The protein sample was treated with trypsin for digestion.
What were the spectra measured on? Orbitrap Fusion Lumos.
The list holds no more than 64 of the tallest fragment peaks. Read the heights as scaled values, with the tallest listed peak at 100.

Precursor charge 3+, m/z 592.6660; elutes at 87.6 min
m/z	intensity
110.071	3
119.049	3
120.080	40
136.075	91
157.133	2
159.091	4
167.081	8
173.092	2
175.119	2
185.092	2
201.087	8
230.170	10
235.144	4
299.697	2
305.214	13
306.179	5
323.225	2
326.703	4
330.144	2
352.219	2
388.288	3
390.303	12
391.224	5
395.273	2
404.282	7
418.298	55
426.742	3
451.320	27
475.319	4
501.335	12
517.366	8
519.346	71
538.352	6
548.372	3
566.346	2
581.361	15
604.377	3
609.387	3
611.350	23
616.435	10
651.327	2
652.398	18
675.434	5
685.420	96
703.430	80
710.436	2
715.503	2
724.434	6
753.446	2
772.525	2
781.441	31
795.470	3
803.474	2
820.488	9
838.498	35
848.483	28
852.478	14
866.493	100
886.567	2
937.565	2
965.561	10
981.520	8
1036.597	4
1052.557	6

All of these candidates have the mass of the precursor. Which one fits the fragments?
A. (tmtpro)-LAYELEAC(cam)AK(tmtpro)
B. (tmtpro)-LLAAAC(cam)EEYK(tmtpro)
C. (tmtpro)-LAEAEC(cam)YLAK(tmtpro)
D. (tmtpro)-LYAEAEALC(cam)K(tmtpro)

(tmtpro)-LYAEAEALC(cam)K(tmtpro), listed as D.

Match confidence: 99%
Fragment assignments:
imm. Y	136.075
cleaved tag	305.214
y2²⁺	306.179
a1	390.303
b1	418.298
y1	451.320
b2	581.361
y2	611.350
b3	652.398
y3	724.434
a4	753.446
b4	781.441
y4	795.470
b5	852.478
b6	981.520
b7	1052.557